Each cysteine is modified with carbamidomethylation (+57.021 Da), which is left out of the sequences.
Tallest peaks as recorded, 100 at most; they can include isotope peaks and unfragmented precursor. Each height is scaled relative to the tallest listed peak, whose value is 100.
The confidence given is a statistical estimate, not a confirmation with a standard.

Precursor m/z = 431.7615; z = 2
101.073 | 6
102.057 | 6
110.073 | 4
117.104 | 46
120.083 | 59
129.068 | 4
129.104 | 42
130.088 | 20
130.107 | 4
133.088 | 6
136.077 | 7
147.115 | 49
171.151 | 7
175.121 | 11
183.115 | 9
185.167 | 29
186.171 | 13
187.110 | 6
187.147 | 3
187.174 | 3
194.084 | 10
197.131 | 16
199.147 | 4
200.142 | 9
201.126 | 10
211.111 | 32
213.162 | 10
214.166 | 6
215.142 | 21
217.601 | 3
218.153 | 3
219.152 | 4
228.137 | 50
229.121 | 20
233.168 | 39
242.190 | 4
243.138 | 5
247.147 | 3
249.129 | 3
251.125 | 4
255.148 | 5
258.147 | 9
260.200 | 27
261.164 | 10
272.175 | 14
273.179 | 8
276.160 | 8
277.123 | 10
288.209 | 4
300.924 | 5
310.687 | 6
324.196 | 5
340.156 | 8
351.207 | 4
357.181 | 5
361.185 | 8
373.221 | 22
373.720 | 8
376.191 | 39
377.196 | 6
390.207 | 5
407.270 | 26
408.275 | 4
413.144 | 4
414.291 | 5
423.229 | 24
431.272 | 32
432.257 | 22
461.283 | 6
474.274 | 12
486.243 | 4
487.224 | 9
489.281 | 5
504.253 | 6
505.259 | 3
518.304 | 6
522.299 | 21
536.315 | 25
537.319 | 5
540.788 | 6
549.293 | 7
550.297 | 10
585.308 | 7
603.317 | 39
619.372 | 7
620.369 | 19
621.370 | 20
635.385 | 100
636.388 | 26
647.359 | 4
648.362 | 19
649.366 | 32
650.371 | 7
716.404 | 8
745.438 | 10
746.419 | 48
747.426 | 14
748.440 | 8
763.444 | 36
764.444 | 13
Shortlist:
1. VQVEFIK | near certain
PTMs: none
Elemental formula: C41H67N9O11
Theoretical neutral mass: 861.4960 Da
Error: +14.4 ppm
Share of listed intensity explained: 59%
Backbone bonds with an ion: 6 of 6
Taxon: Carnobacterium maltaromaticum
Observed mass: 861.508 Da
Order taken from the database: none
Assignments: 101.073 is imm(Q); 102.057 is imm(E); 120.083 is imm(F); 129.104 is y1-18; 130.088 is y1-17; 130.107 is y1-18 isotope; 147.115 is y1; 200.142 is a2; 201.126 is int(VE-28); 211.111 is b2-17; 228.137 is b2; 229.121 is int(VE); 233.168 is int(FI-28); 242.190 is y2-18; 249.129 is int(EF-28); 260.200 is y2; 261.164 is int(FI); 277.123 is int(EF); 357.181 is int(QVE); 373.221 is y6-18^2+; 373.720 is y6-18^2+ isotope; 376.191 is int(VEF); 377.196 is int(VEF) isotope; 390.207 is int(EFI); 407.270 is y3; 408.275 is y3 isotope; 489.281 is int(VEFI); 504.253 is int(QVEF); 505.259 is int(QVEF) isotope; 518.304 is y4-18; 536.315 is y4; 537.319 is y4 isotope; 585.308 is b5-18; 603.317 is b5; 635.385 is y5; 636.388 is y5 isotope; 716.404 is b6; 745.438 is y6-18; 746.419 is y6-17; 747.426 is y6-17 isotope; 763.444 is y6; 764.444 is y6 isotope

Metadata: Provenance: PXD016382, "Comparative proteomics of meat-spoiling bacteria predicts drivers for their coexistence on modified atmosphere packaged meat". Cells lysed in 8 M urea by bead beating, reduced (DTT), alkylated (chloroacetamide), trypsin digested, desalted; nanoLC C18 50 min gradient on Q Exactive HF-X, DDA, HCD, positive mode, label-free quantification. The sample: material: bacterial cells; medium: meat simulation medium; time: exponential growth phase. Enzymatic digestion was performed using trypsin. For these measurements the instrument was Q Exactive HF-X and fragmentation was done by HCD.